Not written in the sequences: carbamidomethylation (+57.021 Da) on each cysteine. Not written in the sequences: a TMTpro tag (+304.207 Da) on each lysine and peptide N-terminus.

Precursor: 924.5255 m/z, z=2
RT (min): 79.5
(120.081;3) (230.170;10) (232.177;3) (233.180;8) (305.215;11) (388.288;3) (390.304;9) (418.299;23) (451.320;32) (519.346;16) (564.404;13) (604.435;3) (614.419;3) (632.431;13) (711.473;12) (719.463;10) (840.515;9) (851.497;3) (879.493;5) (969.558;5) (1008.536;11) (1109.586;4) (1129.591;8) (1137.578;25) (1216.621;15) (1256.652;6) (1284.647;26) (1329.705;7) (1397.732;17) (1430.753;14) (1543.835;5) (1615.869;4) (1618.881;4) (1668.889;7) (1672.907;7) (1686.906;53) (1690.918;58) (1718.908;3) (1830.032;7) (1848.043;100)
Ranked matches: {"LTLSCEEFIK": "99%"}
Modifications: only the fixed ones; Theoretical neutral mass: 1847.0360 Da; Cleavages seen: 9 of 9; Order not shown by the fragments: none
Peaks accounted for:
120.081	F immonium
305.215	cleaved tag
390.304	a1
418.299	b1
451.320	y1
519.346	b2
564.404	y2
604.435	a3
614.419	b3-H2O
632.431	b3
711.473	y3
719.463	b4
840.515	y4
851.497	a5
879.493	b5
969.558	y5
1008.536	b6
1109.586	a7
1129.591	y6
1137.578	b7
1216.621	y7
1256.652	a8
1284.647	b8
1329.705	y8
1397.732	b9
1430.753	y9
1848.043	parent

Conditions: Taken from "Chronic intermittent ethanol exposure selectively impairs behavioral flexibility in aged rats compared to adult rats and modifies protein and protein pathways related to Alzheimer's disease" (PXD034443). The sample was sourced from Rattus norvegicus. Experimental condition: material: hippocampus; time: aged (70 weeks old at start); tmt mix: ethanol gavage and water gavage rats; fraction: 7. For digestion, trypsin was used. Source instrument: Q Exactive HF.